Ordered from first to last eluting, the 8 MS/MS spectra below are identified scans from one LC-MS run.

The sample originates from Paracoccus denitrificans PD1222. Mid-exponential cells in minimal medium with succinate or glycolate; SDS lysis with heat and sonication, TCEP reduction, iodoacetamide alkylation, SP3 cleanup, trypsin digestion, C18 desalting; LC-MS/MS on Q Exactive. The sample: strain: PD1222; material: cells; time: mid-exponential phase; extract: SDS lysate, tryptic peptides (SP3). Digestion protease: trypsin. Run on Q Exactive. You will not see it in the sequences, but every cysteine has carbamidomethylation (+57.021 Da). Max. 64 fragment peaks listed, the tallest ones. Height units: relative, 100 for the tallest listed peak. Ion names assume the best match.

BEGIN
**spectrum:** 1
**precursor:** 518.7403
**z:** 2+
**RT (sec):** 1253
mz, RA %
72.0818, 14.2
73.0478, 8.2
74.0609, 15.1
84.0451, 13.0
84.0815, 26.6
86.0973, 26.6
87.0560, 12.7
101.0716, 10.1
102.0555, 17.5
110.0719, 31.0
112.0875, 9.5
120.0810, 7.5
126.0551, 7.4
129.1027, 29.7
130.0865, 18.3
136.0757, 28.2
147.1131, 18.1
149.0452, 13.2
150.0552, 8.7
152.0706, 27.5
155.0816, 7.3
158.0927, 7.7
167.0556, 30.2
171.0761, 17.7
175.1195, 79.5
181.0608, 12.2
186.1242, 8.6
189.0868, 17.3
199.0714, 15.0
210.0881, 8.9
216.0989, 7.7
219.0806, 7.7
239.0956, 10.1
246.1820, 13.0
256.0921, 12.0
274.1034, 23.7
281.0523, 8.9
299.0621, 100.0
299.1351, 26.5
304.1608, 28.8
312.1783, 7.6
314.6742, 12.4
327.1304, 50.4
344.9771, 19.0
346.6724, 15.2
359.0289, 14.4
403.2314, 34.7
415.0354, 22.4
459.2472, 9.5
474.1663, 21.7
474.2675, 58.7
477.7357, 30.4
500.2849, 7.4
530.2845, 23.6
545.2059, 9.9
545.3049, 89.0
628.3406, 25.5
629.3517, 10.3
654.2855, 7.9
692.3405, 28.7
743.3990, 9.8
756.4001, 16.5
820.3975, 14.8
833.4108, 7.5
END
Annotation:
y(1) +R: 175.1195
y(2) +E: 304.1608
y(3) +V: 403.2314
y(4) +A: 474.2675
y(5) +A: 545.3049
y(6) +M[Oxidation]: 692.3405
y(6)^2: 346.6724
y(8) +GA: 820.3975
b(3) +ESG: 274.1034
y(1)-17: 158.0927
y(6)-64: 628.3406
y(6)-64^2: 314.6742
y(8)-64: 756.4001
b(2)-18: 199.0714
b(3)-18: 256.0921
b(4)-18: 327.1304
b(5)-18: 474.1663
b(6)-18: 545.2059
a(1): 102.0555
a(2): 189.0868
internal-SGA: 216.0989
internal-AM[Oxidation]: 219.0806
imm. V: 72.0818
imm. E-18: 84.0451
imm. R-17: 112.0875
Best match: ESGAM[Oxidation]AAVER
ID confidence: 0.99
Mass error: +0.5 ppm; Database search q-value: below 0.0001; Stretches of unproven order: E1-S2

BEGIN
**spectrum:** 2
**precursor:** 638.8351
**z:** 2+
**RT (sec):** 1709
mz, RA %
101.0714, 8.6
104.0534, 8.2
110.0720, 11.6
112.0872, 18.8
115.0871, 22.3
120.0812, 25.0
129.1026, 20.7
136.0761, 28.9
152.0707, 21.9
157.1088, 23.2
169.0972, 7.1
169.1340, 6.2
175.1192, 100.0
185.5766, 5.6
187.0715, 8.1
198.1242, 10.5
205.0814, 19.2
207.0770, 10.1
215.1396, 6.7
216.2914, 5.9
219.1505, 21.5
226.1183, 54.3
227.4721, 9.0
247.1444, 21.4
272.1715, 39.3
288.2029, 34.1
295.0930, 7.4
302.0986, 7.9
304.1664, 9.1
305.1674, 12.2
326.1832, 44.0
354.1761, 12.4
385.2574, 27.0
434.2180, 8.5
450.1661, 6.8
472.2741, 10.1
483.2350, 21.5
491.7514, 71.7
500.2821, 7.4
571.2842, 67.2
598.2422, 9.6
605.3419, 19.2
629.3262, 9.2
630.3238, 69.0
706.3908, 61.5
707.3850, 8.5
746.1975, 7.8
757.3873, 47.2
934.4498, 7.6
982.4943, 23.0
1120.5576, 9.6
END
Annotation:
y(1) +R: 175.1192
y(5)^2: 272.1715
y(6) +Y: 706.3908
y(10): 1120.5576
b(5): 571.2842
b(8) +YLS: 934.4498
y(1)-18: 157.1088
y(3)-17: 326.1832
prec-17^2: 630.3238
imm. R-17: 112.0872
imm. Y: 136.0761
Best match: RVEADYLSPAR
ID confidence: 0.99
Mass error: -1.2 ppm; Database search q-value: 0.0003; Stretches of unproven order: V2-D5, L7-S8, P9-A10

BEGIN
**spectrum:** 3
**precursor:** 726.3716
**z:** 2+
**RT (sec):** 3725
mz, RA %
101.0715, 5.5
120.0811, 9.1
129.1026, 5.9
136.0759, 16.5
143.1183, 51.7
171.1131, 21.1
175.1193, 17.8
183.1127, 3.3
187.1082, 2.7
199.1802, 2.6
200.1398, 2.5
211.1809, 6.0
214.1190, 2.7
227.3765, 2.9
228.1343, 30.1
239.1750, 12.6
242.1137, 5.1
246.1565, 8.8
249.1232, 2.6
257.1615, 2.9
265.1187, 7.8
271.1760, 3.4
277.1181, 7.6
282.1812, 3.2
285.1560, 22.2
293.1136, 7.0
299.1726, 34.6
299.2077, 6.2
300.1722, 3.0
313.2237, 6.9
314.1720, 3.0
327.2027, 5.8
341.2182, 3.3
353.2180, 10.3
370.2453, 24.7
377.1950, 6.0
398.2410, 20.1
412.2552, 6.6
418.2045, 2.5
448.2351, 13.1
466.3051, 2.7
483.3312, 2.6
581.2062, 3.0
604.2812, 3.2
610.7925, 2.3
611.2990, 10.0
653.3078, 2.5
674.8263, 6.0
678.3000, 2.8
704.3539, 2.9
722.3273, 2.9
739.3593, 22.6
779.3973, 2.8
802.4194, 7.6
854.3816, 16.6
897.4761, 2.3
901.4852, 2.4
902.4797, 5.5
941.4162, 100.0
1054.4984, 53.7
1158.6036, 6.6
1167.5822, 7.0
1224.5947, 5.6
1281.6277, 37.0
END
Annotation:
y(1) +R: 175.1193
y(2) +A: 246.1565
y(3) +M: 377.1950
y(4) +A: 448.2351
y(5) +Y: 611.2990
y(6) +Q: 739.3593
y(7) +D: 854.3816
y(8) +S: 941.4162
y(9) +I: 1054.4984
y(10) +L: 1167.5822
y(11) +G: 1224.5947
y(12) +G: 1281.6277
b(2) +AV: 171.1131
b(3) +G: 228.1343
b(4) +G: 285.1560
b(5) +L: 398.2410
y(6)-17: 722.3273
a(2): 143.1183
a(3): 200.1398
a(4): 257.1615
a(5): 370.2453
internal-VGG: 214.1190
internal-VGGL: 327.2027
internal-GGLI: 341.2182
imm. Q: 101.0715
imm. Y: 136.0759
Best match: AVGGLISDQYAMAR
ID confidence: 0.99
Mass error: +3.3 ppm; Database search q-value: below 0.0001; Stretches of unproven order: A1-V2

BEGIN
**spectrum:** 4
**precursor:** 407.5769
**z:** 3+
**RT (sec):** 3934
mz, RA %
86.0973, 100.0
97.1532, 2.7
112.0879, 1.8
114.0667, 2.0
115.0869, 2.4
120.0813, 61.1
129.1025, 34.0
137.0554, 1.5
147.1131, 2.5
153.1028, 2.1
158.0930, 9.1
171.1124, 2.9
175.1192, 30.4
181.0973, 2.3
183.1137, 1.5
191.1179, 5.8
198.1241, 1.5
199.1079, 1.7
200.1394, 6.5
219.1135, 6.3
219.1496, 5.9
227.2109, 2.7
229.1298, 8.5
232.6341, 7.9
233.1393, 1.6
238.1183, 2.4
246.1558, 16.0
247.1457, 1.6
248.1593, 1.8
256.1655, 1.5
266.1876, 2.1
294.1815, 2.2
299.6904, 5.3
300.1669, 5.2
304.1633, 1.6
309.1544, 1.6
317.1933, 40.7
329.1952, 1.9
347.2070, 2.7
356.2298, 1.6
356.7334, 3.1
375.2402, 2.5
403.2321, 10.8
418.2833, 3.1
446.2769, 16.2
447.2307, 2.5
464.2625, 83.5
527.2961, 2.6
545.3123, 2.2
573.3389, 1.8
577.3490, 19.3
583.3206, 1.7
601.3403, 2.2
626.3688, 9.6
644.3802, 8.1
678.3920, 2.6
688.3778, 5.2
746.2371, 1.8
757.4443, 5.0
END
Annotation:
y(1) +R: 175.1192
y(2) +A: 246.1558
y(3) +A: 317.1933
y(4) +F: 464.2625
y(4)^2: 232.6341
y(5) +I: 577.3490
y(6) +T: 678.3920
b(2) +AK: 200.1394
b(3) +F: 347.2070
b(4) +V: 446.2769
b(6) +PT: 644.3802
y(1)-17: 158.0930
y(2)-17: 229.1298
y(3)-17: 300.1669
y(4)-17: 447.2307
y(7)-18: 757.4443
b(2)-17: 183.1137
b(3)-18: 329.1952
b(6)-18: 626.3688
a(4): 418.2833
internal-PT-28: 171.1124
internal-PT-18: 181.0973
internal-FA-28: 191.1179
internal-PT: 199.1079
internal-FA: 219.1135
internal-FV-28: 219.1496
internal-FV: 247.1457
internal-KFV: 375.2402
internal-IFAA: 403.2321
imm. L/I: 86.0973
imm. R-17: 112.0879
imm. F: 120.0813
Best match: AKFVPTIFAAR
ID confidence: 0.99
Mass error: +0.9 ppm; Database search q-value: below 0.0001; Stretches of unproven order: A1-K2

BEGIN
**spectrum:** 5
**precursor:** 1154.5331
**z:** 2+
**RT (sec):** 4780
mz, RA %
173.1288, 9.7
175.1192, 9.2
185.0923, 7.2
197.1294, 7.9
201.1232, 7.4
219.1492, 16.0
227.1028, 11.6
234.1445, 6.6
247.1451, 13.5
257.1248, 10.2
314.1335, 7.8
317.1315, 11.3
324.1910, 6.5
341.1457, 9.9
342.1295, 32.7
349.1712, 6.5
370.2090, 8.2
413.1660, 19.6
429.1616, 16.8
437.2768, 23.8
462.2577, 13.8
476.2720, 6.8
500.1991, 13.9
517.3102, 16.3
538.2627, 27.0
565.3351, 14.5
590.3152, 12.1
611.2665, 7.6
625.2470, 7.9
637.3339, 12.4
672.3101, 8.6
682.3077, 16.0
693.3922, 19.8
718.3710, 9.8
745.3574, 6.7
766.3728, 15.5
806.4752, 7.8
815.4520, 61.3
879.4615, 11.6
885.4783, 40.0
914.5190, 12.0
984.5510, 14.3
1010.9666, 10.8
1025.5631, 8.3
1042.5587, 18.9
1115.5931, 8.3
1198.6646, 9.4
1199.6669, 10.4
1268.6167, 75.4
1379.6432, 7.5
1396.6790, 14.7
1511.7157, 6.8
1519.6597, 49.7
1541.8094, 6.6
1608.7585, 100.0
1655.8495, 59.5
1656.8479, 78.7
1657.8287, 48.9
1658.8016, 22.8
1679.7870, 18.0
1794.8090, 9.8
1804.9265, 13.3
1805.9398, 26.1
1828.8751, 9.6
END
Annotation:
y(1) +R: 175.1192
y(4) +SFE: 538.2627
y(5) +V: 637.3339
y(6) +E: 766.3728
y(7) +I: 879.4615
y(10) +PEY: 1268.6167
y(11) +Q: 1396.6790
y(12) +D: 1511.7157
y(13) +P: 1608.7585
y(14) +A: 1679.7870
y(15) +D: 1794.8090
y(17)^2 +PE: 1010.9666
b(2) +TV: 201.1232
y(11)-17: 1379.6432
b(6)-18: 611.2665
b(7)-18: 682.3077
a(2): 173.1288
internal-SPE: 314.1335
internal-PDQ: 341.1457
internal-PED: 342.1295
internal-PEDA: 413.1660
internal-SPED: 429.1616
internal-PEDAPD: 625.2470
Best match: TVSPEDAPDQPEYIEVSFER
ID confidence: 0.99
Mass error: -1.1 ppm; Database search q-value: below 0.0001; Stretches of unproven order: T1-V2, P4-E5, P11-Y13, S17-E19

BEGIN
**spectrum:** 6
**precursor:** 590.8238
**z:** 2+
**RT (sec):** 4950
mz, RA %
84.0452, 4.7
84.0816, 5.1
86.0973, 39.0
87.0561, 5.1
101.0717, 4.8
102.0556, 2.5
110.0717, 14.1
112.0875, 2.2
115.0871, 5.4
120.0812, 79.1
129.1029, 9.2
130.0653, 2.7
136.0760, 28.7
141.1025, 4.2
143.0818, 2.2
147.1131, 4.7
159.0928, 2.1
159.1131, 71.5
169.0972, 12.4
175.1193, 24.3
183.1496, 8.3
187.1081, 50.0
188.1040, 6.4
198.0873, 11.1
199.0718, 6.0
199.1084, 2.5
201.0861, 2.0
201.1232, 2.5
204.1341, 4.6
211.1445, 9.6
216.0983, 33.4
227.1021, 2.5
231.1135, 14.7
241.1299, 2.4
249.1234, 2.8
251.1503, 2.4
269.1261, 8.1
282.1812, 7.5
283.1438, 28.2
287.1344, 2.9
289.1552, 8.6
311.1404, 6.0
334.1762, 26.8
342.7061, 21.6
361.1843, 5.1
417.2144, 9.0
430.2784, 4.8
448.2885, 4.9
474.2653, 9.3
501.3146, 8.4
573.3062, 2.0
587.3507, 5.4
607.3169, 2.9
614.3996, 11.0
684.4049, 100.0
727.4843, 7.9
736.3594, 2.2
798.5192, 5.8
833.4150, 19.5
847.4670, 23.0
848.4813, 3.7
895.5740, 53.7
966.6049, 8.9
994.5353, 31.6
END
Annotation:
y(1) +R: 175.1193
y(3) +GE: 361.1843
y(4) +L: 474.2653
y(5) +I: 587.3507
y(6) +P: 684.4049
y(6)^2: 342.7061
y(7) +Y: 847.4670
y(8) +F: 994.5353
b(2) +SV: 187.1081
b(3) +F: 334.1762
y(2)-17: 287.1344
b(2)-18: 169.0972
a(2): 159.1131
internal-PI-28: 183.1496
internal-PI: 211.1445
internal-FY-28: 283.1438
internal-FY: 311.1404
imm. E-18: 84.0452
imm. L/I: 86.0973
imm. E: 102.0556
imm. R-17: 112.0875
imm. F: 120.0812
imm. Y: 136.0760
Best match: SVFYPILGER
ID confidence: 0.99
Mass error: +3.6 ppm; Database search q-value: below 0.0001; Stretches of unproven order: S1-V2, G8-E9
Likely interfering peptide: NTAPAILAAALR, charge 2, m/z 591.35; its peaks: b(2) 216.0983, y(4) 430.2784, y(5) 501.3146, y(6) 614.3996, y(7) 727.4843, y(8) 798.5192, y(9) 895.5740, y(10) 966.6049

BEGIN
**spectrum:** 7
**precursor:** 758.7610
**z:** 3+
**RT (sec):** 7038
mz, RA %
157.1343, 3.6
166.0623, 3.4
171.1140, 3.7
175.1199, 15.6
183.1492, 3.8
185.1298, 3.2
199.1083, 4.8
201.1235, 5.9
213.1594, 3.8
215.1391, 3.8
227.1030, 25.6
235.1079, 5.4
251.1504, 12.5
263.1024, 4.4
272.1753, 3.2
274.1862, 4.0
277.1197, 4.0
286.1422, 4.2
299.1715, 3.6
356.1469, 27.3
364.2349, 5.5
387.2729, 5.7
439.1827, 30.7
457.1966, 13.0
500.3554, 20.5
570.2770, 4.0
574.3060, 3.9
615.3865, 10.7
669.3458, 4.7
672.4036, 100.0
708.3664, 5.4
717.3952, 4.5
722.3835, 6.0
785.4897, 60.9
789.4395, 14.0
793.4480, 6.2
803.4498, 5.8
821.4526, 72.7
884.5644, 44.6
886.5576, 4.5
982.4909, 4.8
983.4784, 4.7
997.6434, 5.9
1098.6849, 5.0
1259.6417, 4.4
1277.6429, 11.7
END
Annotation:
y(1) +R: 175.1199
y(2) +V: 274.1862
y(3) +I: 387.2729
y(4) +I: 500.3554
y(5) +D: 615.3865
y(6) +G: 672.4036
y(7) +L: 785.4897
y(8) +V: 884.5644
y(9) +L: 997.6434
y(10) +T: 1098.6849
b(2) +IH: 251.1504
b(3) +L: 364.2349
b(7): 722.3835
b(8) +V: 821.4526
b(12): 1277.6429
b(8)-18: 803.4498
b(12)-18: 1259.6417
internal-LG: 171.1140
internal-PE-28: 199.1083
internal-LS: 201.1235
internal-LV: 213.1594
internal-TL: 215.1391
internal-PE: 227.1030
internal-LGD: 286.1422
internal-PEE: 356.1469
internal-PEET: 457.1966
internal-PEETL: 570.2770
internal-PEETLV: 669.3458
Best match: IHLSVDGVPEETLVLGDIIVR
ID confidence: 0.99
Mass error: -0.8 ppm; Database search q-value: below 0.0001; Stretches of unproven order: I1-H2, S4-G7, P9-E11

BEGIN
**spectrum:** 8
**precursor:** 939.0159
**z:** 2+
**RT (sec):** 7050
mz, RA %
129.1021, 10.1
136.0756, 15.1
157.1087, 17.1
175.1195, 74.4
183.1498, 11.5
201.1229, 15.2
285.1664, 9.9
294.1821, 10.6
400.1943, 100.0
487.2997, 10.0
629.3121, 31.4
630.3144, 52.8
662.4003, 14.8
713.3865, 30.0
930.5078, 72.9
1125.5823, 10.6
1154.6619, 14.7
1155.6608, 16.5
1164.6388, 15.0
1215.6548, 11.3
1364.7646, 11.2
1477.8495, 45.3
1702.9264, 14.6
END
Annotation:
y(1) +R: 175.1195
y(5): 662.4003
y(9): 1164.6388
y(11) +SL: 1364.7646
y(12) +I: 1477.8495
b(2) +RQ: 285.1664
b(3) +D: 400.1943
b(6) +ISL: 713.3865
b(10): 1215.6548
b(14): 1702.9264
y(1)-18: 157.1087
prec-17^2: 930.5078
internal-IS: 201.1229
imm. Y: 136.0756
Best match: RQDISLPYLEQLFVR
ID confidence: 0.90
Mass error: -1.8 ppm; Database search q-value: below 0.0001; Stretches of unproven order: R1-Q2, S5-L6, P7-E10, Q11-V14